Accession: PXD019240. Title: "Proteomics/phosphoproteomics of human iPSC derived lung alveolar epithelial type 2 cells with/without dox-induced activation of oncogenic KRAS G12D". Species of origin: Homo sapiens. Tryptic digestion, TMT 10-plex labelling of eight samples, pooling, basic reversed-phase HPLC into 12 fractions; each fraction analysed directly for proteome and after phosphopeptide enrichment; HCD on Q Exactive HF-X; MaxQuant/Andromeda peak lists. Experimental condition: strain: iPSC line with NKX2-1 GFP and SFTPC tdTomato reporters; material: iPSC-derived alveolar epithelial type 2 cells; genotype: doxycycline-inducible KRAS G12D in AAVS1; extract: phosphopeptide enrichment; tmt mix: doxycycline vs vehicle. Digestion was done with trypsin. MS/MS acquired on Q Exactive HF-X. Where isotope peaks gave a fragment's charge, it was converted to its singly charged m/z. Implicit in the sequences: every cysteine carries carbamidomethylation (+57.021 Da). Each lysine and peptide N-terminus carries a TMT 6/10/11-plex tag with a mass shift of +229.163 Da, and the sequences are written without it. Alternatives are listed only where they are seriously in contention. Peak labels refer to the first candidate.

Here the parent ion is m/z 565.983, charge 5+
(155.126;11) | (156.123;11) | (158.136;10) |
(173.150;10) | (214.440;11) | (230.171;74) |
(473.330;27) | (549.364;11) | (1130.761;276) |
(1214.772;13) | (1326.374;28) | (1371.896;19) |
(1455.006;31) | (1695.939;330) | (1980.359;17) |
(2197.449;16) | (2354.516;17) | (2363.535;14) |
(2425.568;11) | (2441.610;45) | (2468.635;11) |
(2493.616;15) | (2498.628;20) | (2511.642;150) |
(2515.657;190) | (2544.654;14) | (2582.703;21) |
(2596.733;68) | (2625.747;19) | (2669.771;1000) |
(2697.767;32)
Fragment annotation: y2 = 473.33, y7 = 1455.01, y10 = 1980.36, b7 = 1371.90, cleaved tag = 230.17
Leading candidate: ATKSPAKPKAVKPK - tentative, 60%; or other - tentative, 40%
Measured neutral mass: 2824.879 Da